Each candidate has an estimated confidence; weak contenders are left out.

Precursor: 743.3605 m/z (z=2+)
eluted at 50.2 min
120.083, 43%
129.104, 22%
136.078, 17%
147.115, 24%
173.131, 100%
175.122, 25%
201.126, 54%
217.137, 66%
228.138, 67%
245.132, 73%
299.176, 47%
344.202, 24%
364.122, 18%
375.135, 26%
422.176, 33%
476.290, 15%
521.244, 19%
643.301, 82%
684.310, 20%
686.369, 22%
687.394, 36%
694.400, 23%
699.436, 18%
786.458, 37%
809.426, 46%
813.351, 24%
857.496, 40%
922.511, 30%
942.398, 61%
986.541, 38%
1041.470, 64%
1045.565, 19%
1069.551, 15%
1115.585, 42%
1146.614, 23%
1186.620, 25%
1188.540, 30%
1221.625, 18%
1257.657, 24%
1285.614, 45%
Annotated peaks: 173.131 a(2); 643.301 y(10)++; 1041.470 y(8); 942.398 y(7); 201.126 b(2); 120.083 imm F; 422.176 y(3); 1188.540 y(9); 344.202 int(PFV); 813.351 y(6); 147.115 y(1); 129.104 y(1)-H2O; 684.310 y(5); 521.244 y(4); 136.078 imm Y
ID: ISPFVEEYVC[Carbamidomethyl]DK (confident)
Modifications: carbamidomethylation on C10
Explained intensity: 42%
Bond coverage: 9 of 11
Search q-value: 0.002
Precursor neutral mass: 1484.706 Da
Cleavage: one end was not made by the enzyme

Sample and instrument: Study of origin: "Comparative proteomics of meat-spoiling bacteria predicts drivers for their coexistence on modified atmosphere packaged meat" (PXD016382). Enzyme: trypsin. Setup: Q Exactive HF-X, HCD.